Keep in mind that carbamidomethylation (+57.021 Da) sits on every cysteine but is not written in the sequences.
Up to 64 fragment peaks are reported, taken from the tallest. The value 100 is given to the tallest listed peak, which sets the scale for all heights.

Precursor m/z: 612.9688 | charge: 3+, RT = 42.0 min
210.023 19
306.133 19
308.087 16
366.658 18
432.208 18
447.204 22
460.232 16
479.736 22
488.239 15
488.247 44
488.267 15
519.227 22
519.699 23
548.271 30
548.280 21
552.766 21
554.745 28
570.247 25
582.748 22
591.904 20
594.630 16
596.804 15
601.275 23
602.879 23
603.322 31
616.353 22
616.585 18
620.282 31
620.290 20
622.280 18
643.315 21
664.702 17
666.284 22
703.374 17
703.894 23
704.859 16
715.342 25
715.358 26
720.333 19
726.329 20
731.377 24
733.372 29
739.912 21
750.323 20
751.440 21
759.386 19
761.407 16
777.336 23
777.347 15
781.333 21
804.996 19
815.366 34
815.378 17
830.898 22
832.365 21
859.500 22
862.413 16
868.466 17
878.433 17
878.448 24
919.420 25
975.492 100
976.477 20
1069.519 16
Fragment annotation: y5 (616.353), y6 (731.377), y7 (878.433), y8 (975.492), y8 2+ (488.247), y9 2+ (552.766), b4 (519.227), b5 (620.282), b6 (733.372), b7 (862.413), y8-NH3 2+ (479.736), b6-H2O (715.358)
Shortlist:
* FAHYTIEPFDNNQIK - 99%
Molecular formula: C85H121N21O25 | Matched intensity: 26% | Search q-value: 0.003 | Source protein: NACHT domain-containing protein (NEF87_004914, A0ABY6I1R2) | Protein's organism: Candidatus Lokiarchaeum

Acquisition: The analysed material came from Candidatus Lokiarchaeum ossiferum. Sample conditions: material: formaldehyde-crosslinked cell lysate; treatment: anti-Lokiactin antibody pull-down; extract: immunoprecipitation, on-bead digest. Protease: trypsin. The mass spectrometer used for acquisition was timsTOF HT.